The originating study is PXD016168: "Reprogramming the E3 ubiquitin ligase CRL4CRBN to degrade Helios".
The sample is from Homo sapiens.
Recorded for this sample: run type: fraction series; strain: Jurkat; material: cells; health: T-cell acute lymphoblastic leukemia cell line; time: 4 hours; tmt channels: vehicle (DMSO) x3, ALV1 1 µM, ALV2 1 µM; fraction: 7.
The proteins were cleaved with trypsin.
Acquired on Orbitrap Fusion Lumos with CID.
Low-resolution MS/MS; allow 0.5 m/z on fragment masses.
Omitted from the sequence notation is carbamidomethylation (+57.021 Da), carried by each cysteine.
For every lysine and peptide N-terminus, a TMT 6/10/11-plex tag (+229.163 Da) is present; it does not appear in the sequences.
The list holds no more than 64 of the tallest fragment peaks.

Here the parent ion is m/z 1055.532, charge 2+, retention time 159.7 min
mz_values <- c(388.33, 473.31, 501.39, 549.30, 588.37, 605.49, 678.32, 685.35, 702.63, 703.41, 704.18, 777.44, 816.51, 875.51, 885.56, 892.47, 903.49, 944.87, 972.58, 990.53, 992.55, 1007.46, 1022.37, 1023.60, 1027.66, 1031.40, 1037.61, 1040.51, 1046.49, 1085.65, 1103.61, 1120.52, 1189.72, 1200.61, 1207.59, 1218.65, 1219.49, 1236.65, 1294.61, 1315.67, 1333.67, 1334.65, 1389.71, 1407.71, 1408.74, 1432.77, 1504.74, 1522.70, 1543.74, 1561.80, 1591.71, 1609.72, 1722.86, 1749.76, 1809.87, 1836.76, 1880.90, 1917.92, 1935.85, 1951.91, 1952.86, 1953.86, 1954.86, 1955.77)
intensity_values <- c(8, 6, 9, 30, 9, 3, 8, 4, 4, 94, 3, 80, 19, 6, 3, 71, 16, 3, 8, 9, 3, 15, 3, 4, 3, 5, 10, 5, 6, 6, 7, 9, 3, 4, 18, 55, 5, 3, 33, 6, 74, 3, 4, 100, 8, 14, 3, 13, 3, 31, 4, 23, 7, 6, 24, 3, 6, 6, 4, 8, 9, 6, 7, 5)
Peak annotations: y5 at 549.30, y6 at 678.32, y7 at 777.44, y8 at 892.47, y9 at 1007.46, y10 at 1120.52, y11 at 1207.59, y12 at 1294.61, y13 at 1407.71, y14 at 1522.70, y15 at 1609.72, y16 at 1722.86, y17 at 1809.87, b2 at 388.33, b3 at 501.39, b4 at 588.37, b5 at 703.41, b6 at 816.51, b7 at 903.49, b8 at 990.53, b9 at 1103.61, b10 at 1218.65, b11 at 1333.67, b12 at 1432.77, b13 at 1561.80, b15 at 1749.76, b16 at 1836.76, b17 at 1935.85, y13-H2O at 1389.71, y14-H2O at 1504.74, y15-H2O at 1591.71, b5-H2O at 685.35, b7-H2O at 885.56, b8-H2O at 972.58, b9-H2O at 1085.65, b10-H2O at 1200.61, b11-H2O at 1315.67, b13-H2O at 1543.74, b17-H2O at 1917.92, a3 at 473.31, a7 at 875.51, prec-H2O++ at 1046.49, b10 isotope at 1219.49, b11 isotope at 1334.65, y13 isotope at 1408.74
Shortlist:
#1 ASLSDLSSLDDVEGMSVR, 99%
Calculated monoisotopic mass: 2109.0463 Da | Cleavages seen: 16 of 17 | Species: Homo sapiens | Neutral mass: 2109.049 Da